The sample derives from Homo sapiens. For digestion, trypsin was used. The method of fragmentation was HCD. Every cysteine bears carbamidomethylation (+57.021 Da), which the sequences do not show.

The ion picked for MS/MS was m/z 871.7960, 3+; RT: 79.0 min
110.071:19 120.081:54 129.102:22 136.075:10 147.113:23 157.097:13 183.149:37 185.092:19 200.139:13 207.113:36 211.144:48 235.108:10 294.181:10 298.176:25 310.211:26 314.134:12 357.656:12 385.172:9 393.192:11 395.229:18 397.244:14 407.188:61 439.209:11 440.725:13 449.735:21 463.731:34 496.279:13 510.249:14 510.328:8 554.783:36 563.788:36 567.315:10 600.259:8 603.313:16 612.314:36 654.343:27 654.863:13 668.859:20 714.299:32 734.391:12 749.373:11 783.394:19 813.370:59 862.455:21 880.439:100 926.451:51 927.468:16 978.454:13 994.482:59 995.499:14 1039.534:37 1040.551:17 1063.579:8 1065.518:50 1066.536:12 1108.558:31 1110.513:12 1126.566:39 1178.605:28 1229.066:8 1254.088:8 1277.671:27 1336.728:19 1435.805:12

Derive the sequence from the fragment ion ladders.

Neutral precursor mass: 2612.366 Da, from m/z 871.7960 at charge 3+.

Here is the y series, read from the C-terminus and starting from water plus a proton (19.018):
y1 147.113: +128.095 = K
y2 294.181: +147.068 = F
y3 395.229: +101.048 = T
y4 496.279: +101.050 = T
y5 567.315: +71.036 = A
y6 654.343: +87.028 = S
y7 783.394: +129.051 = E
y8 880.439: +97.045 = P
y9 994.482: +114.043 = N
y10 1065.518: +71.036 = A
y11 1178.605: +113.087 = L/I
y12 1277.671: +99.066 = V
Intact peptide (MH+) less the final y ion: 1335.70 = a stretch of undetermined residues

From a start of one proton (1.007), the b ions read from the N-terminal end:
b ion 439.209: +438.202 = a stretch of undetermined residues
b ion 510.249: +71.040 = A
b ion 714.299: +204.050 = a gap (could be G + M(+15.99), in either order)
b ion 813.370: +99.071 = V
b ion 926.451: +113.081 = L/I
b ion 1039.534: +113.083 = L/I
b ion 1126.566: +87.032 = S

The complement of y 1277.671 lies 210.14 from b 1126.566: a gap (could be L/I + P, in either order)

The steps fix [438.202]A[204.050]VLLS[210.14]VLANPESATTFK, where a mass stands for residues that they leave open. I and L are not distinguished.

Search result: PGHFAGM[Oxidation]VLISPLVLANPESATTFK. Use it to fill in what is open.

PGHF weighs 438.202, for the gap of 438.202.
GM[Oxidation] weighs 204.057, for the gap of 204.050.
PL weighs 210.137, for the gap of 210.14.
Whole peptide: calculated 2612.367 Da, measured 2612.366.

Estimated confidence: confident, 99%
Labelled peaks: {"y1": 147.113, "y2": 294.181, "y3": 395.229, "y4": 496.279, "y5": 567.315, "y6": 654.343, "y7": 783.394, "y8": 880.439, "y8++": 440.725, "y9": 994.482, "y10": 1065.518, "y11": 1178.605, "y12": 1277.671, "b4": 439.209, "b5": 510.249, "b7": 714.299, "b7++": 357.656, "b8": 813.370, "b8++": 407.188, "b9": 926.451, "b9++": 463.731, "b10": 1039.534, "b11": 1126.566, "b11++": 563.788, "b12++": 612.314, "b13++": 668.859, "y1-H2O": 129.102, "b8-CH4SO": 749.373, "b9-CH4SO": 862.455, "b11-H2O": 1108.558, "b11-H2O++": 554.783, "b12-H2O++": 603.313, "int(SP-CO)": 157.097, "int(PL-CO)": 183.149, "int(SP)": 185.092, "int(PL)": 211.144, "int(ISP)": 298.176, "int(PLV)": 310.211, "int(PES)": 314.134, "int(PESA)": 385.172, "int(SPLV)": 397.244, "immonium H": 110.071, "immonium F": 120.081}